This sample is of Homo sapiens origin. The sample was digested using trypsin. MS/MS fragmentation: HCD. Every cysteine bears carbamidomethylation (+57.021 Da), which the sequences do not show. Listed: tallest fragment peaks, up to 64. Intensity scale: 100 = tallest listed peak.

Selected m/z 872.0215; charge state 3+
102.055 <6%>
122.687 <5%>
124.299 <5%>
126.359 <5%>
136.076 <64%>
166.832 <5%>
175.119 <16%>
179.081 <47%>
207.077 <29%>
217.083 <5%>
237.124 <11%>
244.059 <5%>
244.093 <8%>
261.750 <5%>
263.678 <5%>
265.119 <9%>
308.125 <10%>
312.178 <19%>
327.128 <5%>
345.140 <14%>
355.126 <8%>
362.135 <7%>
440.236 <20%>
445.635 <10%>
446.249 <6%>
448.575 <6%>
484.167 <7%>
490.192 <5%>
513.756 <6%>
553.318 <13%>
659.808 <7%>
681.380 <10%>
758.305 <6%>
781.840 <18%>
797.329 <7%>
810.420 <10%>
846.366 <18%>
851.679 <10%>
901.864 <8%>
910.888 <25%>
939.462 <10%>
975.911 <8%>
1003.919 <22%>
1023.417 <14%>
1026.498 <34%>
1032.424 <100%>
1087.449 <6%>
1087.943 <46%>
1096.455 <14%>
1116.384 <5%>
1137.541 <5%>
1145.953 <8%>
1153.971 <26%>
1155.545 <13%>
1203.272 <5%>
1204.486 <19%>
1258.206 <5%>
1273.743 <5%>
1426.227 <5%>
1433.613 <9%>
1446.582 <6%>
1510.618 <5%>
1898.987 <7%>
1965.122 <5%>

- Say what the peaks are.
  175.119 → y1 +R
312.178 → y2 +H
440.236 → y3 +Q
553.318 → y4 +L
681.380 → y5 +Q
810.420 → y6 +E
939.462 → y7 +E
1026.498 → y8 +S
513.756 → y8^2+
1155.545 → y9 +E
659.808 → y10^2+ +Y
1433.613 → y11 +D
781.840 → y12^2+ +E
846.366 → y13^2+ +E
910.888 → y14^2+ +E
1003.919 → y16^2+ +GE
1032.424 → y17^2+ +G
1096.455 → y18^2+ +Q
1153.971 → y19^2+ +D
1204.486 → y20^2+ +T
207.077 → b1 +[+43.0058]-Y
308.125 → b2 +T
1137.541 → y9-H2O
901.864 → y14-H2O^2+
1023.417 → y17-H2O^2+
1087.449 → y18-H2O^2+
1087.943 → y18-NH3^2+
179.081 → a1
217.083 → internal-TD
244.093 → internal-DQ
327.128 → internal-TDQ-H2O
345.140 → internal-TDQ
102.055 → E immonium
136.076 → Y immonium

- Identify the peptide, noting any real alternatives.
  [+43.0058]-YTDQGGEEEEDYESEEQLQHR
P(correct): 99%

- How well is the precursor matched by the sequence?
  The error is +2.0 ppm, given a calculated m/z of 872.0198.

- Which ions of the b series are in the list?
  b1 and b2.

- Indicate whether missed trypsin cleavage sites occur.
  None.